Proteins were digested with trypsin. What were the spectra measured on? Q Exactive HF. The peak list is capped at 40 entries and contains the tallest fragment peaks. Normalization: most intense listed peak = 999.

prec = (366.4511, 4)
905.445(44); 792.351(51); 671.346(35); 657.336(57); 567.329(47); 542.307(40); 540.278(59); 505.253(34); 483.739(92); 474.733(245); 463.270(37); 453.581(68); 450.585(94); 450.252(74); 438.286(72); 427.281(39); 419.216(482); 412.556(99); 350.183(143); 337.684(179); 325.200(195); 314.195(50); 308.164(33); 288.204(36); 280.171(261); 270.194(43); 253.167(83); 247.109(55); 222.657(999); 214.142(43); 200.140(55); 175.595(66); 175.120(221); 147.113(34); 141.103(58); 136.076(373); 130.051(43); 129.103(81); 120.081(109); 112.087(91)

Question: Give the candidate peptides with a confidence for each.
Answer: NLRLEYDDLRR, probability 99%

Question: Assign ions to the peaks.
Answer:
175.120 y1
222.657 y3++
280.171 y4++
337.684 y5++
419.216 y6++
483.739 y7++
540.278 y8++
412.556 y9+++
450.252 y10+++
314.195 y2-NH3
427.281 y3-NH3
214.142 y3-NH3++
542.307 y4-NH3
657.336 y5-NH3
474.733 y7-H2O++
200.140 a2
270.194 int(LR)
112.087 Imm-R-NH3
136.076 Imm-Y
450.585 y10+++ isotope

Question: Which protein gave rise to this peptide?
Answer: Desmoplakin (DSP, P15924), residues 1726 to 1736.

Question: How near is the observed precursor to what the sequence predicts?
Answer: With a calculated m/z of 366.4495, the error comes to +4.4 ppm.

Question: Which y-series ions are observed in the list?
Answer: y1, y3, y4, y5, y6, y7, y8, y9 and y10.